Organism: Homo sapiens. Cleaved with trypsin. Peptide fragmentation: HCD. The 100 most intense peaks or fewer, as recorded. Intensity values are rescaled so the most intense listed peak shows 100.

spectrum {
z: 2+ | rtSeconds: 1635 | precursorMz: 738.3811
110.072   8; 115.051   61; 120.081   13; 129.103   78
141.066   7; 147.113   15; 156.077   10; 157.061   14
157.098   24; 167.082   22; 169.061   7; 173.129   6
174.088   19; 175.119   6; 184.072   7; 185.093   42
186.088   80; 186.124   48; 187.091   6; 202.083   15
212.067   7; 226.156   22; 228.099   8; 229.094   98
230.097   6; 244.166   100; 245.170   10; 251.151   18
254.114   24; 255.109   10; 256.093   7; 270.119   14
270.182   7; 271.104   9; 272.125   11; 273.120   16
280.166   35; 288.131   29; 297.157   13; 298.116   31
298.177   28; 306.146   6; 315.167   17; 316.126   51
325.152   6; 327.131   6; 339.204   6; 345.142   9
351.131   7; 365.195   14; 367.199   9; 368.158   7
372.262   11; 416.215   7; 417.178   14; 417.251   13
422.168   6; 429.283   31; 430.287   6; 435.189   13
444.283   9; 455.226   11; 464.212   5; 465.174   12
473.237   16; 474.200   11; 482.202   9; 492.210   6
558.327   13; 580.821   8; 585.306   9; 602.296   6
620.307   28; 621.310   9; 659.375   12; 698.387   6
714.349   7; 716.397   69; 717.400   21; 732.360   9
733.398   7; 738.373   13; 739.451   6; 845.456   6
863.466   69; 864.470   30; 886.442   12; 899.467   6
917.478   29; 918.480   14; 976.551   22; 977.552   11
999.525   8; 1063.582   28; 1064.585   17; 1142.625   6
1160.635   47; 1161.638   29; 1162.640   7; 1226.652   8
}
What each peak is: 115.05 is b(1), 120.08 is imm(F), 129.10 is y(1)-H2O, 147.11 is y(1), 157.10 is internal SP-CO, 167.08 is internal SP-H2O, 174.09 is internal NS-CO, 184.07 is internal NS-H2O, 185.09 is internal SP, 186.12 is internal GK, 202.08 is internal NS, 212.07 is b(2)-NH3, 226.16 is y(2)-H2O, 229.09 is b(2), 230.10 is b(2) iso1, 244.17 is y(2), 245.17 is y(2) iso1, 254.11 is internal SPS-H2O, 272.13 is internal SPS, 280.17 is internal PSL-H2O, 288.13 is a(3), 297.16 is internal EGK-H2O, 298.12 is b(3)-H2O, 298.18 is internal PSL, 306.15 is internal FGT, 315.17 is internal EGK, 316.13 is b(3), 345.14 is internal GTEG, 372.26 is y(3), 416.22 is internal TEGK, 429.28 is y(4), 430.29 is y(4) iso1, 435.19 is internal FGTE, 482.20 is b(5)-H2O, 558.33 is y(5), 580.82 is y(11)^2, 659.38 is y(6), 698.39 is y(7)-H2O, 716.40 is y(7), 717.40 is y(7) iso1, 845.46 is y(8)-H2O, 863.47 is y(8), 864.47 is y(8) iso1, 976.55 is y(9), 977.55 is y(9) iso1, 1063.58 is y(10), 1064.59 is y(10) iso1, 1142.63 is y(11)-H2O, 1160.64 is y(11), 1161.64 is y(11) iso1, 1162.64 is y(11) iso2
Call: (carb)-ANSPSLFGTEGKPK
Confidence: 99%
Could also be: n/a
Modifications: carbamylation on the N-terminus | Calculated monoisotopic mass: 1474.7416 Da | Bonds covered: 13 of 13 | Source protein: SH3 domain-containing kinase-binding protein 1 (SH3KBP1, Q96B97) | Protein positions: 585-598 | Taxon: Homo sapiens